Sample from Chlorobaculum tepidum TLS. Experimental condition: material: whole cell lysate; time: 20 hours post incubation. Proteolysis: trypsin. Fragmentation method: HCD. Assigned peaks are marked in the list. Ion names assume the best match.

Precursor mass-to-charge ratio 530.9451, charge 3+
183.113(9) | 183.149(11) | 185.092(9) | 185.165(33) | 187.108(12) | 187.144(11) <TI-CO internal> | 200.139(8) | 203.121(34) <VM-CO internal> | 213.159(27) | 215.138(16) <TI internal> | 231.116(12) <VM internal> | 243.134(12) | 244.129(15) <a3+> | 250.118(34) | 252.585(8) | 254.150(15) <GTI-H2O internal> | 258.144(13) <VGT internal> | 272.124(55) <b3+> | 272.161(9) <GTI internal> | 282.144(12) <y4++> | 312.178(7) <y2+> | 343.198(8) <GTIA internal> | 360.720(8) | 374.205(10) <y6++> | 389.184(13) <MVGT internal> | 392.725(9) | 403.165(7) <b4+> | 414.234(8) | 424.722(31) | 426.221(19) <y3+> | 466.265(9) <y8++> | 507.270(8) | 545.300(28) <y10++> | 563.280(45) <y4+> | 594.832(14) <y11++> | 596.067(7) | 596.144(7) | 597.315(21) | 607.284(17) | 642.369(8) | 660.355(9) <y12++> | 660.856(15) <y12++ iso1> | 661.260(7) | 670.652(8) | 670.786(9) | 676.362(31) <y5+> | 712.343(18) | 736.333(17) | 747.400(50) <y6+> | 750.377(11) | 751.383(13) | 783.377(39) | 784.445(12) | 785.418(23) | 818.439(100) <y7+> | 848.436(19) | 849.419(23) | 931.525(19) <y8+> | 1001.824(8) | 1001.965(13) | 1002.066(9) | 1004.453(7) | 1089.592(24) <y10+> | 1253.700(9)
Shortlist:
1) DGVMVGTIAAIHNHR (confidence 99%)
Formula: C67H111N23O20S
Theoretical neutral mass: 1589.8096 Da
Error: +2.4 ppm
Share of listed intensity explained: 53%
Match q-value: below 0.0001
Protein match: N-acetyltransferase domain-containing protein (CT0983, Q8KDR2)
Location: 96-110
Species: Chlorobaculum tepidum
Residues the ladder does not order: D1-V3, G6-T7, H14-R15